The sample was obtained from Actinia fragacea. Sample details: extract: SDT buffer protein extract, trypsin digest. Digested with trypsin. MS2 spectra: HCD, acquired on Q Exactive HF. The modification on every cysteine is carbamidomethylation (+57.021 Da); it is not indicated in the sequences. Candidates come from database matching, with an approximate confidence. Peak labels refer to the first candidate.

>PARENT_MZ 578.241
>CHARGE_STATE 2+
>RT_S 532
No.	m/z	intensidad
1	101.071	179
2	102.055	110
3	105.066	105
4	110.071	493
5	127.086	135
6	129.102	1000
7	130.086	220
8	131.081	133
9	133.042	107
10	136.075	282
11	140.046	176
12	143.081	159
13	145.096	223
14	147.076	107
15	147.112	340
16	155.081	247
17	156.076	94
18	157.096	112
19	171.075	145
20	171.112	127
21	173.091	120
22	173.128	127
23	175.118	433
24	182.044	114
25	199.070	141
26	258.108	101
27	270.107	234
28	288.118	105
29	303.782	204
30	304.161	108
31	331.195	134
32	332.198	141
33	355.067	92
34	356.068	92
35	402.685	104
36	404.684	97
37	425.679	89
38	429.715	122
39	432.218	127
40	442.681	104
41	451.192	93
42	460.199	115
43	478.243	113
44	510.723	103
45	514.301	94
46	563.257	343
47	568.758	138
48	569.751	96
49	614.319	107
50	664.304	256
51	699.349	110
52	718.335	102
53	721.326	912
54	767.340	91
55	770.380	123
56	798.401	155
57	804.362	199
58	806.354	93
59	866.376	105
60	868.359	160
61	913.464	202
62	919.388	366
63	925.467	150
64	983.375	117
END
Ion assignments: 175.118 is y1, 304.161 is y2, 432.218 is y3, 563.257 is y4, 664.304 is y5, 721.326 is y6, 868.359 is y7, 173.091 is b2, 288.118 is b3, 804.362 is y7-CH4SO, 425.679 is y7-H2O^2+, 919.388 is y8-CH4SO, 155.081 is b2-H2O, 270.107 is b3-H2O, 145.096 is a2, 101.071 is Q immonium, 102.055 is E immonium
What it could be: {"ATDM[Oxidation]GTMQER": 0.99}
Modified residues: oxidation on M4
Elemental formula: C43H74N14O19S2
Matched intensity: 36%
Bonds covered: 8 of 9
Protein match: ATP synthase subunit beta (LOC116305101, A0A6P8IV21)
Residues: 364-373
Neutral mass: 1154.467 Da
Residues whose order the peaks leave open: A1-T2